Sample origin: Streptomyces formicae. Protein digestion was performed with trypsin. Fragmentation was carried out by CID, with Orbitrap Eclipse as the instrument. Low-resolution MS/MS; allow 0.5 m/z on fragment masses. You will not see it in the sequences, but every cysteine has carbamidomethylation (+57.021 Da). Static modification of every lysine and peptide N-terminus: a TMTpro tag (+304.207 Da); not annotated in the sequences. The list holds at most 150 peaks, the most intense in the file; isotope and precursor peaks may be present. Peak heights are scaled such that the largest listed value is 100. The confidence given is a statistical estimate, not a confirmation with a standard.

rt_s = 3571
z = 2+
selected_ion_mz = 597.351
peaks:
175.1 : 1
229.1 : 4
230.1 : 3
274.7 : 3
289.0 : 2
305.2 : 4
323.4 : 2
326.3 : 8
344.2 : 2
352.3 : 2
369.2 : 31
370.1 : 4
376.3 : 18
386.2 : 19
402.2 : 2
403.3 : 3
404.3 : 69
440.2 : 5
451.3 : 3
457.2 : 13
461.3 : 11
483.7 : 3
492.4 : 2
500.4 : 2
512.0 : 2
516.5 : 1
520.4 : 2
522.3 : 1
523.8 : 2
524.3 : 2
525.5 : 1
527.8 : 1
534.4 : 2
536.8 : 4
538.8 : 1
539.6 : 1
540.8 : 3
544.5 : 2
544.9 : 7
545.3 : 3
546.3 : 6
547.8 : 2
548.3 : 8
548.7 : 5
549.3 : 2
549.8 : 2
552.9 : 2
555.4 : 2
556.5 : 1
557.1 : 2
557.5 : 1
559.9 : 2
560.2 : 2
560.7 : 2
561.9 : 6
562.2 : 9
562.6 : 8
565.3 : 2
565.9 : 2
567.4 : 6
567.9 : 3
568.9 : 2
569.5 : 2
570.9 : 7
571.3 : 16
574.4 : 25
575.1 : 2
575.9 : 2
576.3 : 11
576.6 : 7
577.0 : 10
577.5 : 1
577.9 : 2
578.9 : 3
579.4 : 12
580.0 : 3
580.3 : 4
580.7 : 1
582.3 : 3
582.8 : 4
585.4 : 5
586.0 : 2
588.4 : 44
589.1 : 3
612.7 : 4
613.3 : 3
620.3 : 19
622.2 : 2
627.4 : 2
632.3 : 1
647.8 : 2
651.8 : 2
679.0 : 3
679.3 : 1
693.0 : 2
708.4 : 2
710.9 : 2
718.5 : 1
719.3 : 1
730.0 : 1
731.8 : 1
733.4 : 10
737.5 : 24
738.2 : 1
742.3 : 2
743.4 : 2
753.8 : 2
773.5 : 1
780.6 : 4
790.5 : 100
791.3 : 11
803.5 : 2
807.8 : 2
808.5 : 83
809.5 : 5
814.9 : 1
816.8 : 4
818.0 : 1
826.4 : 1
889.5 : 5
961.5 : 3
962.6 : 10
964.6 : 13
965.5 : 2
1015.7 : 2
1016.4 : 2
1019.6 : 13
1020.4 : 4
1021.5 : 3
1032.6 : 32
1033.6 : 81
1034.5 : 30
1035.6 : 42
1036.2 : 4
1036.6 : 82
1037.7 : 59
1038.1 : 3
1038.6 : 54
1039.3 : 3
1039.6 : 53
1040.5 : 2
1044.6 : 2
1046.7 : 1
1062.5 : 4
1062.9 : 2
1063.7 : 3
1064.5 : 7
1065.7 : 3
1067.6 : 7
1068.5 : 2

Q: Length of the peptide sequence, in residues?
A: 9 residues in total.

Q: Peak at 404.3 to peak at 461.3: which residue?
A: Gap: 57.0 | Match: glycine (G) | Residue mass: 57.0

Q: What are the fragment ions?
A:
y4-NH3	369.2
y4-NH3 M+1	370.1
a1	376.3
y4	386.2
b1	404.3
y5-NH3	440.2
y5	457.2
b2	461.3
b3	574.4
p-H2O^2	588.4
y6	620.3
y7	733.4
b4	737.5
y8	790.5
b5	808.5
b5 M+1	809.5
b7	962.6
b8	1019.6

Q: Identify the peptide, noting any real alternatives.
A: VGLYAPGGR [firm]

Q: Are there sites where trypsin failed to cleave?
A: No.

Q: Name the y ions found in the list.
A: y4, y5, y6, y7 and y8.